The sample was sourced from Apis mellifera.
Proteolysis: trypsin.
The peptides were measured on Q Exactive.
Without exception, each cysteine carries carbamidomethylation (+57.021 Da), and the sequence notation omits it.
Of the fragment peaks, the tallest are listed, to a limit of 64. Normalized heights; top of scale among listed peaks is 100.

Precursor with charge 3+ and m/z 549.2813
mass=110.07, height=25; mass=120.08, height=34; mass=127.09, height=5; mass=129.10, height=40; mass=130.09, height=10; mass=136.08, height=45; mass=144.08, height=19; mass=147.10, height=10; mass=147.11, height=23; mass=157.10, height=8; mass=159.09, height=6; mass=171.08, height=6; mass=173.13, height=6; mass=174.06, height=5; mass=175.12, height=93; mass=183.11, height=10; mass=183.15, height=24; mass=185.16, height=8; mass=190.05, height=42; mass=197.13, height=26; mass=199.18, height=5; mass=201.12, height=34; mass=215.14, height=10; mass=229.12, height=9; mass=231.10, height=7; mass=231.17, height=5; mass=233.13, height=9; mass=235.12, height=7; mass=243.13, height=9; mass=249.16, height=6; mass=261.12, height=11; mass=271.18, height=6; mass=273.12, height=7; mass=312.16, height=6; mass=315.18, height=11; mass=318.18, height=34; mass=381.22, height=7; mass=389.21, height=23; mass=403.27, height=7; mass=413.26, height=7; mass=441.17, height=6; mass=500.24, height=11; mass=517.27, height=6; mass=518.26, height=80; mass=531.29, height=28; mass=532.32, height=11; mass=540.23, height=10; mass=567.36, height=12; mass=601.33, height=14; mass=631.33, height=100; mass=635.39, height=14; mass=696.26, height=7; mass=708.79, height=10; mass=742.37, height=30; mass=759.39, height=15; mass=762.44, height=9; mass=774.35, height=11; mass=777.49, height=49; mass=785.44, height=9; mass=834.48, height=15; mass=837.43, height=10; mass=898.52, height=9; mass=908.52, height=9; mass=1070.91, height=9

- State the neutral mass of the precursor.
  Multiplying (m/z − 1.00728) by 3 gives a neutral mass of 1644.822 Da.

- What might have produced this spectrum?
  LSTEVEDLQIEVDR
Certainty: 0.99
Competing matches: none close

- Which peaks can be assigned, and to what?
  175.12	y1
389.21	y3
518.26	y4
631.33	y5
759.39	y6
201.12	b2
774.35	b7
273.12	y2-NH3
500.24	y4-H2O
742.37	y6-NH3
183.11	b2-H2O
173.13	a2

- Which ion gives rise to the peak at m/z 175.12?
  The annotation at m/z 175.12 is y1, which stands for the last residue (R), charge 1+.

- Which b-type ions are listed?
  b2 and b7.